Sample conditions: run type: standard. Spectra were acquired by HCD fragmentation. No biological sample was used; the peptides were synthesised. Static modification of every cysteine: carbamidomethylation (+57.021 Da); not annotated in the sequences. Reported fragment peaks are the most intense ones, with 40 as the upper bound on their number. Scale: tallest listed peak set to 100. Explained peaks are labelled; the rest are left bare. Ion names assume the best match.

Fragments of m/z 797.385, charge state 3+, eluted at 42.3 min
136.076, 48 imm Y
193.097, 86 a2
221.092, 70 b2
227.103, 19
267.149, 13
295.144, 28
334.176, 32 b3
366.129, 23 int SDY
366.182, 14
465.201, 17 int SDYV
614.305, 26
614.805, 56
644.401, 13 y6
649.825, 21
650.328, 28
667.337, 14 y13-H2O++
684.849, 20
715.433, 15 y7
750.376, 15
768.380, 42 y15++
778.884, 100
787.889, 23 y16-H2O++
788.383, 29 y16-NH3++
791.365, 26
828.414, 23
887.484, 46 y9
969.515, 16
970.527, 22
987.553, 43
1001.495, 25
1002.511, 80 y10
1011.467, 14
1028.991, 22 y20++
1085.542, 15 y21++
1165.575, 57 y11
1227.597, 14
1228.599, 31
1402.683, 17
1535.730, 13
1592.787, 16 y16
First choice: GYLSDYVGPSSVYDGDAEAALLK
Match probability: 0.90
Modifications: none | Theoretical neutral mass: 2389.1325 Da | Precursor neutral mass: 2389.133 Da | Stretches of unproven order: G1-Y2, S4-V7, P9-V12, G15-D16, E18-K23